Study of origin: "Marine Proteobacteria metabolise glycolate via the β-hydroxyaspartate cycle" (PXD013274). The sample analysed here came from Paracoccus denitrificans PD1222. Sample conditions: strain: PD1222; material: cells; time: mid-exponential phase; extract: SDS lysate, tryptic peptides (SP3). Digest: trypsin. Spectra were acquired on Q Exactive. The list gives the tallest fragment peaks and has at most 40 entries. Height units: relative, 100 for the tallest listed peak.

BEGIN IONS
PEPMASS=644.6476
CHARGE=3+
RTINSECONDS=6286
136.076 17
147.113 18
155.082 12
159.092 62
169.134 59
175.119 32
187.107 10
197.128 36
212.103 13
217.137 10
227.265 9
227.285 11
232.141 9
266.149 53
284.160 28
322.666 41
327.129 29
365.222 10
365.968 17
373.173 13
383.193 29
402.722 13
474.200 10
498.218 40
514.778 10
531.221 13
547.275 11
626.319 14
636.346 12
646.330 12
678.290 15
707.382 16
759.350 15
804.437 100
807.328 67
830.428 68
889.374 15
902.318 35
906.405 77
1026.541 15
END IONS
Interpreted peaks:
m/z 147.11: y1
m/z 266.15: int. PVS-H2O
m/z 284.16: int. PVS
m/z 322.67: y6++
m/z 327.13: b3
m/z 373.17: y3-H2O
m/z 383.19: int. PGVE
m/z 474.20: b4
m/z 498.22: int. PGVED
m/z 531.22: b5
m/z 547.28: y5
m/z 626.32: y6-H2O
m/z 678.29: b6
m/z 807.33: b7
m/z 830.43: y8
m/z 889.37: b8-NH3
m/z 906.41: b8
m/z 1026.54: y10
ID: DPNFGFEVPVSVPGVEDK
Estimated probability: 0.90
PTMs: none; Elemental formula: C88H130N20O29; Mass error: -5.3 ppm; Explained intensity: 52%; From protein: Phosphoenolpyruvate carboxykinase (ATP) (pckA, A1B5Z2); Location: 469-486; Protein's organism: Paracoccus denitrificans; Observed mass: 1930.921 Da; Stretches of unproven order: D1-N3, P9-V10, S11-V12, G14-D17